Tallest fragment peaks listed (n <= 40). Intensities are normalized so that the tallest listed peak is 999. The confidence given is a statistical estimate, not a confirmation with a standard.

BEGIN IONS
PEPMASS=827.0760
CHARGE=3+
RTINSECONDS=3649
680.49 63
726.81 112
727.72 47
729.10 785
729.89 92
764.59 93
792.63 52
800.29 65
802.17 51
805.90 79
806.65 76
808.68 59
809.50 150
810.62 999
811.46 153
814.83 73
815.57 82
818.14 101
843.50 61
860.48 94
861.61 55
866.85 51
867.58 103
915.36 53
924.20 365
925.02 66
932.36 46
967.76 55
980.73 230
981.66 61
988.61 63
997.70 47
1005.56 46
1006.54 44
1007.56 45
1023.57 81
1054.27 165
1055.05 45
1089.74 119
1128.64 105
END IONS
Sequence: TSLAM[Oxidation]LNIYPYNN[Deamidated]GHIMVAPSR, 0.65 / TSLAM[Oxidation]LNIYPYN[Deamidated]NGHIMVAPSR, 0.10
Same sequence; the site is what is uncertain.
Fragment matches (best match): 680.49 y12²⁺, 726.81 y19³⁺, 729.10 y13²⁺, 764.59 y20³⁺, 810.62 y14²⁺, 843.50 b8-NH3, 860.48 b8, 861.61 b8 isotope, 924.20 y16²⁺, 980.73 y17²⁺, 1005.56 b9-H2O, 1023.57 b9, 1054.27 y18²⁺, 1089.74 y19²⁺

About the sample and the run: Conditions of this sample: run type: fraction series; organism: Methanosaeta and Candidatus Velamenicoccus archaeovorus (enrichment culture); material: cells; medium: methanogenic medium with limonene as carbon source; fraction: gel slice 10. The enzyme used for digestion was trypsin. Acquired on LTQ Orbitrap Velos with CID. The fragment scans are low resolution (about ±0.5 m/z).